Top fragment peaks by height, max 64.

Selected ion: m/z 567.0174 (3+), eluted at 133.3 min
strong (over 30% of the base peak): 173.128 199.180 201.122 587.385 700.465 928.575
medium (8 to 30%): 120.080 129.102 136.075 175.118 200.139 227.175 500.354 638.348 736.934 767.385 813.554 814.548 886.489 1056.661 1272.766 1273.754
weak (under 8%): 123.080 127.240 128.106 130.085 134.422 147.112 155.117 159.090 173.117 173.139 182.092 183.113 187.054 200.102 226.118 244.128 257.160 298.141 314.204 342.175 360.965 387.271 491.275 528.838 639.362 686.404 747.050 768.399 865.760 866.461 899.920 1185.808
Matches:
1. LITVTDKDLISLLVR | high, 99%
Modified residues: none
Mass error: +0.7 ppm
Observed mass: 1698.030 Da
Peak labels: 587.385 is y5, 199.180 is a2, 928.575 is y8, 173.128 is int(TV-28), 700.465 is y6, 201.122 is int(TV), 813.554 is y7, 227.175 is b2, 1272.766 is y11, 175.118 is y1, 736.934 is y13^2+, 1056.661 is y9, 500.354 is y4, 886.489 is b8, 387.271 is y3, 686.404 is y12^2+, 314.204 is int(ITV), 183.113 is int(TV-18), 528.838 is y9^2+, 491.275 is b9-18^2+, 244.128 is int(DK), 257.160 is y2-17

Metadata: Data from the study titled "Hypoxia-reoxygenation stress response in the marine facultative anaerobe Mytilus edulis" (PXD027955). Derived from Mytilus edulis. Recorded for this sample: material: digestive gland mitochondria; extract: phosphoprotein enrichment; treatment: normoxic control. Peptides were produced with trypsin as the protease. The mass spectrometer used for acquisition was Q Exactive.